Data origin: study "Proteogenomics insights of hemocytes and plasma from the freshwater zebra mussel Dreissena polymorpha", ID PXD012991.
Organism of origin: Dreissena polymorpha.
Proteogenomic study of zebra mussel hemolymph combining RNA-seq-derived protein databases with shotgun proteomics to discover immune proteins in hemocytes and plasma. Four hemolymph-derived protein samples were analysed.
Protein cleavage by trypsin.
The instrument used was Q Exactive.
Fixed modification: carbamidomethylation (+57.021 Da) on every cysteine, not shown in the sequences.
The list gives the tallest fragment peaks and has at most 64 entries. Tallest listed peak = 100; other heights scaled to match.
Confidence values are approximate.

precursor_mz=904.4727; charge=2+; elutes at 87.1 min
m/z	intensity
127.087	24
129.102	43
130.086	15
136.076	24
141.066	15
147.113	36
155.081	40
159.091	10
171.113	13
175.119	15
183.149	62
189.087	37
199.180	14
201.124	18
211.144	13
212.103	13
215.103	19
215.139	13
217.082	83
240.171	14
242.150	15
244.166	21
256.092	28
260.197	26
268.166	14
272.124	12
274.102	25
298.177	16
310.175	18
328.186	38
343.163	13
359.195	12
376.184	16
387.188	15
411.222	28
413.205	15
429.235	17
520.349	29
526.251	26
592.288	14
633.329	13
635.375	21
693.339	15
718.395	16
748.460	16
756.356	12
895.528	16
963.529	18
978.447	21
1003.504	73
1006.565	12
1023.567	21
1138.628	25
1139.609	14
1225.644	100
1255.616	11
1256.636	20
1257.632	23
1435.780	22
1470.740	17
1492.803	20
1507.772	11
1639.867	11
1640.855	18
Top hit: SEVGPISDQFIDFLIK
Estimated confidence: fairly high, 90%
Alternative assignments: none
Modifications: none
Monoisotopic mass: 1806.9404 Da
Intensity explained: 38%
Residues the ladder does not order: S1-E2, P5-I6, S7-Q9, F13-L14
Identified fragments:
127.087	24	?
129.102	43	y1-H2O
130.086	15	y1-NH3
136.076	24	?
141.066	15	?
147.113	36	y1
155.081	40	?
159.091	10	?
171.113	13	?
175.119	15	?
183.149	62	?
189.087	37	a2
199.180	14	?
201.124	18	?
211.144	13	?
212.103	13	?
215.103	19	?
215.139	13	?
217.082	83	b2
240.171	14	?
242.150	15	?
244.166	21	?
256.092	28	?
260.197	26	y2
268.166	14	GPI internal
272.124	12	?
274.102	25	?
298.177	16	PIS internal
310.175	18	?
328.186	38	?
343.163	13	?
359.195	12	?
376.184	16	FID internal
387.188	15	?
411.222	28	?
413.205	15	PISD internal
429.235	17	?
520.349	29	y4
526.251	26	?
592.288	14	?
633.329	13	?
635.375	21	y5
693.339	15	?
718.395	16	y12^2+
748.460	16	y6
756.356	12	?
895.528	16	y7
963.529	18	?
978.447	21	?
1003.504	73	?
1006.565	12	y8-NH3
1023.567	21	?
1138.628	25	?
1139.609	14	?
1225.644	100	y10
1255.616	11	?
1256.636	20	?
1257.632	23	?
1435.780	22	y12
1470.740	17	?
1492.803	20	y13
1507.772	11	?
1639.867	11	?
1640.855	18	?